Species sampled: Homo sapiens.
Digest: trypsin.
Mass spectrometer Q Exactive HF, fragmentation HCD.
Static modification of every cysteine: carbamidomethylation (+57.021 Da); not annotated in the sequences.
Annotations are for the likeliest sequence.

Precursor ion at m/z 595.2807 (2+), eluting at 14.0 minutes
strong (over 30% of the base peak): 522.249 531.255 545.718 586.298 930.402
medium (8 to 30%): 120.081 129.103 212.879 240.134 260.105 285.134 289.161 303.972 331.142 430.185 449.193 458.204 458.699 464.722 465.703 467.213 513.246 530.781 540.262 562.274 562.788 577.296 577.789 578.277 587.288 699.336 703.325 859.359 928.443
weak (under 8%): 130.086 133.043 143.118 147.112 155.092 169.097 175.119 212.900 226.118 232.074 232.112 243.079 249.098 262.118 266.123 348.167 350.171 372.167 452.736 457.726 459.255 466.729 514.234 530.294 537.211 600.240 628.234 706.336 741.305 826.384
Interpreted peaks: y1 175.119; y2 289.161; y4 540.262; y5 703.325; y7 928.443; y7++ 464.722; b2 262.118; y4-H2O 522.249; imm. F 120.081
Candidate sequences:
1. FNPQYHNNR 90%
Chemical formula: C52H72N18O15 | Precursor mass error: +3.7 ppm | Share of listed intensity explained: 17% | Protein match: SPATS2-like protein (SPATS2L, Q9NUQ6) | Location: 437-445 | Species: Homo sapiens | Residues whose order the peaks leave open: F1-N2, P3-Q4, H6-N7
Apparently also in the isolation window: VCACHLCGGR (2+, m/z 595.26): b2 260.105; b3 331.142; y4 449.193; y5 562.274; b5 628.234; y6 699.336; y7 859.359; y8 930.402